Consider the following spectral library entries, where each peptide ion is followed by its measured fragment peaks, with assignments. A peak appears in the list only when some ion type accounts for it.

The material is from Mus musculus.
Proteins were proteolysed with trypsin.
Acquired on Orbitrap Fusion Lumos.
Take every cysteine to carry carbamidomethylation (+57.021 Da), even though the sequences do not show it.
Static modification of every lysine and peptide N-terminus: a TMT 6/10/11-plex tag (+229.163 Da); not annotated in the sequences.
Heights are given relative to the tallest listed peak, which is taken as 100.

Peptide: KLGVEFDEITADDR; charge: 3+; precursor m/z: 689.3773
Mz 102.05 | h 2.7 | ann imm(E)
Mz 112.09 | h 2.6 | ann imm(R-17)
Mz 120.08 | h 10.9 | ann imm(F)
Mz 158.09 | h 6.1 | ann y1-17
Mz 175.12 | h 55.4 | ann y1
Mz 230.17 | h 60.1 | ann cleaved tag
Mz 231.06 | h 4.7 | ann int DD
Mz 245.08 | h 4.3 | ann int DE
Mz 273.12 | h 10.4 | ann y2-17
Mz 290.15 | h 76.3 | ann y2
Mz 294.22 | h 11.4 | ann b1^2
Mz 350.76 | h 10.3 | ann b2^2
Mz 388.14 | h 6.4 | ann y3-17
Mz 428.80 | h 16.7 | ann b4^2
Mz 459.18 | h 4.8 | ann y4-17
Mz 476.21 | h 4.6 | ann y4
Mz 566.86 | h 12.5 | ann b6^2
Mz 577.26 | h 12.9 | ann y5
Mz 587.43 | h 8.6 | ann b1
Mz 683.37 | h 10.2 | ann p-18^3
Mz 757.53 | h 12.2 | ann b3
Mz 786.95 | h 7.2 | ann b10-18^2
Mz 795.96 | h 5.1 | ann b10^2
Mz 819.38 | h 21.7 | ann y7
Mz 888.99 | h 8.0 | ann b12^2
Mz 934.41 | h 10.4 | ann y8
Mz 985.64 | h 32.9 | ann b5
Mz 1081.48 | h 14.9 | ann y9
Mz 1210.52 | h 10.6 | ann y10
Mz 1247.74 | h 100.0 | ann b7
Mz 1366.61 | h 6.2 | ann y12
Mz 1479.69 | h 7.6 | ann y13
Mz 1489.86 | h 9.4 | ann b9
Mz 1891.99 | h 7.1 | ann b13
Estimated probability: 99%

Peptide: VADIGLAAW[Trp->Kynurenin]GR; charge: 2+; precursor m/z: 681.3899
Mz 112.09 | h 4.3 | ann imm(R-17)
Mz 158.09 | h 8.4 | ann y1-17
Mz 175.12 | h 28.1 | ann y1
Mz 187.07 | h 4.5 | ann int AD
Mz 230.17 | h 100.0 | ann cleaved tag
Mz 232.14 | h 10.4 | ann y2
Mz 242.15 | h 4.9 | ann int GLA
Mz 301.24 | h 29.3 | ann a1
Mz 329.24 | h 26.6 | ann b1
Mz 357.18 | h 7.3 | ann int ADIG
Mz 400.27 | h 10.7 | ann b2
Mz 405.19 | h 29.1 | ann y3-17
Mz 515.30 | h 87.2 | ann b3
Mz 564.29 | h 10.7 | ann y5
Mz 628.38 | h 13.7 | ann b4
Mz 672.38 | h 22.3 | ann p-18^2
Mz 677.37 | h 7.2 | ann y6
Mz 685.41 | h 70.0 | ann b5
Mz 734.39 | h 17.1 | ann y7
Mz 770.49 | h 11.3 | ann a6
Mz 798.49 | h 33.5 | ann b6
Mz 847.47 | h 83.2 | ann y8
Mz 869.53 | h 26.0 | ann b7
Mz 940.56 | h 15.7 | ann b8
Mz 962.50 | h 8.5 | ann y9
Mz 1033.54 | h 39.9 | ann y10
Estimated probability: 90%